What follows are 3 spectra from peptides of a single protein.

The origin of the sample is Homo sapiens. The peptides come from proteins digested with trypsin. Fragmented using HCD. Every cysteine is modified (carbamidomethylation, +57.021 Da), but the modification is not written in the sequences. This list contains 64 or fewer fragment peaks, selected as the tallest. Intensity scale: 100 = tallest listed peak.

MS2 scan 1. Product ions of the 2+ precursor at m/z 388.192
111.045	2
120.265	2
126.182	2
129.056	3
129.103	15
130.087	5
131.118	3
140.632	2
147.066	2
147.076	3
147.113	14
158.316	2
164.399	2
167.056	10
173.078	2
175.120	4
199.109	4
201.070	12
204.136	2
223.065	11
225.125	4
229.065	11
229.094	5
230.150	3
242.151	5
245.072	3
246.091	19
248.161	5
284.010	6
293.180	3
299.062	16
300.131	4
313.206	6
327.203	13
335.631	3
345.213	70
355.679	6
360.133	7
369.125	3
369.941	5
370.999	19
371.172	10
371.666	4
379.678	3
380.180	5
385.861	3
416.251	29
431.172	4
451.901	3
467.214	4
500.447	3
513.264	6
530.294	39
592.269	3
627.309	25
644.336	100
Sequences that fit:
- MNNAPTK (0.99)
Peak assignments: y1-H2O (129.103), y1-NH3 (130.087), y1 (147.113), internal-PT (199.109), b2-NH3 (229.065), internal-NN (229.094), y2-H2O (230.150), b2 (246.091), y2 (248.161), internal-NNA (300.131), y3-H2O (327.203), y3 (345.213), b3 (360.133), prec-NH3^2 (379.678), y4 (416.251), b4 (431.172), y5-NH3 (513.264), y5 (530.294), y6-NH3 (627.309), y6 (644.336)

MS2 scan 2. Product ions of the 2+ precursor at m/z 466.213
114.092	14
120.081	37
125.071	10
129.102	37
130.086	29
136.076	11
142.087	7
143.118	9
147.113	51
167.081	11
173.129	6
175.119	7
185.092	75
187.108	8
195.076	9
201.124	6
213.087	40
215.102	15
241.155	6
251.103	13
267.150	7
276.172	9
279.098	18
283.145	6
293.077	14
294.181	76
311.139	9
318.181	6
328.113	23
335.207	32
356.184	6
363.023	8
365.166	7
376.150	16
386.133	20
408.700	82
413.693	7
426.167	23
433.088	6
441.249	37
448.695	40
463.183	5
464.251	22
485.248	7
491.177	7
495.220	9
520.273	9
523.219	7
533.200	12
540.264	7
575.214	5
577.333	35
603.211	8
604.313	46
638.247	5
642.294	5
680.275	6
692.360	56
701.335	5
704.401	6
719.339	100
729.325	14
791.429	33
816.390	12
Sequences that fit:
- N(deam)PDYFFK (0.99)
Peak assignments: immonium F (120.081), y1-H2O (129.102), y1-NH3 (130.086), immonium Y (136.076), y1 (147.113), a2 (185.092), b2-H2O (195.076), b2 (213.087), internal-DY-CO (251.103), y2-H2O (276.172), internal-DY (279.098), internal-YF-CO (283.145), y2 (294.181), internal-YF (311.139), b3 (328.113), internal-PDY (376.150), y6^2 (408.700), internal-DYF (426.167), y3 (441.249), a4 (463.183), b4 (491.177), internal-PDYF (523.219), y4 (604.313), b5 (638.247), y5-H2O (701.335), y5 (719.339), y6 (816.390)

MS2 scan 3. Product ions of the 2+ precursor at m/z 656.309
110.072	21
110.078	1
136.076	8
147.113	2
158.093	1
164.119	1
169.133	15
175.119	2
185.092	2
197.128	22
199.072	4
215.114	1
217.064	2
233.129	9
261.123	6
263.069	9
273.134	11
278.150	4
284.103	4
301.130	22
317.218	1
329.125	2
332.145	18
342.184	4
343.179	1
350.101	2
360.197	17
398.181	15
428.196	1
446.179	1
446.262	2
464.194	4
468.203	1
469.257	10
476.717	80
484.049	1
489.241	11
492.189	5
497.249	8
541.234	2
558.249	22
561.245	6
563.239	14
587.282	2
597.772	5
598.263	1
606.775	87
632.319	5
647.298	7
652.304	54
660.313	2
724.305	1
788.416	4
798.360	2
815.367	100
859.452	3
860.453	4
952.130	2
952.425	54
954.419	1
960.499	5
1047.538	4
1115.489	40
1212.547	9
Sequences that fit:
- VPYHYYEQGR (0.99)
Peak assignments: immonium H (110.072), immonium Y (136.076), y1-NH3 (158.093), a2 (169.133), y1 (175.119), b2 (197.128), y2-NH3 (215.114), internal-PY-CO (233.129), internal-PY (261.123), internal-YH-CO (273.134), internal-YH (301.130), b3-H2O (342.184), internal-PYH (398.181), internal-YHY (464.194), y7-NH3^2 (468.203), a4 (469.257), b7^2 (476.717), y4 (489.241), b4 (497.249), y8^2 (558.249), internal-PYHY (561.245), y9-H2O^2 (597.772), y9-NH3^2 (598.263), y9^2 (606.775), a5 (632.319), prec-H2O^2 (647.298), y5 (652.304), b5 (660.313), internal-PYHYY (724.305), y6 (815.367), b7 (952.425), y8 (1115.489), y9 (1212.547)

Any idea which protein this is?
Alpha-N-acetylgalactosaminide alpha-2,6-sialyltransferase 3 (ST6GALNAC3, Q8NDV1).

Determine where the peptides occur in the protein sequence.
MNNAPTK (107-113), NPDYFFK (139-145), VPYHYYEQGR (251-260).

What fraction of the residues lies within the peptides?
The sequence coverage is 24 of 305 residues, equal to 8%.